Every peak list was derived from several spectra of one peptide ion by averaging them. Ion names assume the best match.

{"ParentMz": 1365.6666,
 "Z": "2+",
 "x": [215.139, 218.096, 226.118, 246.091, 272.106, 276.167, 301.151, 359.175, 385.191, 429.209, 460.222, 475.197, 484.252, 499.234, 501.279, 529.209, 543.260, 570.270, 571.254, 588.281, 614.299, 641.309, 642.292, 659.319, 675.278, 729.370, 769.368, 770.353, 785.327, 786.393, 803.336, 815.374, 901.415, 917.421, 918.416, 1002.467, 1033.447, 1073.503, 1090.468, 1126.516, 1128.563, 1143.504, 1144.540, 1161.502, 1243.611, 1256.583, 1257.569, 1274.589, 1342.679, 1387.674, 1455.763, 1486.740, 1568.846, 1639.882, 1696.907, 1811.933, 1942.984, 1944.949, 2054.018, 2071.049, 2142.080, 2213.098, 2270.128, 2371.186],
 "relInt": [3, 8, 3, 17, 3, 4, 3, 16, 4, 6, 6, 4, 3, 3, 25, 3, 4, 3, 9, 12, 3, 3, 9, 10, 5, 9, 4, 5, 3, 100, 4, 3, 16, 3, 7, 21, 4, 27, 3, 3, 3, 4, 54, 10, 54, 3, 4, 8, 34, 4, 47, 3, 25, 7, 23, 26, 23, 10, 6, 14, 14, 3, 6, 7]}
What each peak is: 276.167 y2 +TR, 501.279 y4 +PQ, 729.370 y6 +PM, 786.393 y7 +G, 901.415 y8 +D, 1002.467 y9 +T, 1073.503 y10 +A, 1144.540 y11 +A, 1243.611 y12 +V, 1342.679 y13 +V, 1455.763 y14 +L, 1568.846 y15 +I, 1639.882 y16 +A, 1696.907 y17 +G, 1811.933 y18 +D, 1942.984 y19 +M, 246.091 b2 +NM, 359.175 b3 +I, 460.222 b4 +T, 588.281 b6 +GA, 659.319 b7 +A, 1944.949 b20, 484.252 y4-NH3, 769.368 y7-NH3, 2054.018 y20-H2O, 499.234 b5-H2O, 570.270 b6-H2O, 571.254 b6-NH3, 641.309 b7-H2O, 642.292 b7-NH3, 770.353 b8-H2O, 1257.569 b13-H2O, 218.096 a2, 215.139 int IT, 226.118 int PQ, 301.151 int TGAA
ID: NMITGAAQ(deam)MDGAILVVAATDGPMPQTR
Confidence: 99%
PTMs: deamidation on Q8; Chemical formula: C114H192N32O39S3; Explained intensity: 82%; Cleavages seen: 21 of 26; Order taken from the database: N1-M2, G5-A6, P22-M23, P24-Q25, T26-R27

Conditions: The sample was obtained from Escherichia coli. The technique used to fragment the peptides was HCD.